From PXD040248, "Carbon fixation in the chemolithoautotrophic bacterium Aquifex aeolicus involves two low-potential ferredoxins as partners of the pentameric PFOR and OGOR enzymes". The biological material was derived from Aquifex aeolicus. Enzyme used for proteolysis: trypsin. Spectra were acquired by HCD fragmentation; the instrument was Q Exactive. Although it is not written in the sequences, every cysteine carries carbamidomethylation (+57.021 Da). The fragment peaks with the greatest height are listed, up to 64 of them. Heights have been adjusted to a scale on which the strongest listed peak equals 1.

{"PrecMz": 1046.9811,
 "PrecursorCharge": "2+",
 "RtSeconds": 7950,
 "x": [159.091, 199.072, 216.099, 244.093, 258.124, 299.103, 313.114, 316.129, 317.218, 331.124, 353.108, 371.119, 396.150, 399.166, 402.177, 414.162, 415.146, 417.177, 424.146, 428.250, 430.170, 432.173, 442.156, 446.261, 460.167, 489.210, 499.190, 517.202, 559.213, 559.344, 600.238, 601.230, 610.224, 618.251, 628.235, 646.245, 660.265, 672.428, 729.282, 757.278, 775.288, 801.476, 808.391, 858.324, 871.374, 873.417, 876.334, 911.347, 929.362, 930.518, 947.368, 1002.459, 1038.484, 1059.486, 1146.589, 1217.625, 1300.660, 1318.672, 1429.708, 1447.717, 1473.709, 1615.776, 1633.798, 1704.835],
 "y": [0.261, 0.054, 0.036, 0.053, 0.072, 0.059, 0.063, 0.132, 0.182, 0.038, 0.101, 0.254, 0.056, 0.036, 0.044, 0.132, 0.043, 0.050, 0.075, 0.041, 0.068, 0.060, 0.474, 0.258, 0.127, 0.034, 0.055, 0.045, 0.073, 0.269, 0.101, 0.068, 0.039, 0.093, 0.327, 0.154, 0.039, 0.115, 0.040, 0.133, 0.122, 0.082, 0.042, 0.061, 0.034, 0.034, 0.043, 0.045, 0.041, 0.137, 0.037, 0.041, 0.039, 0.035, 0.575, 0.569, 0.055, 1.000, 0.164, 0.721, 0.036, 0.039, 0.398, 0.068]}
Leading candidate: not identified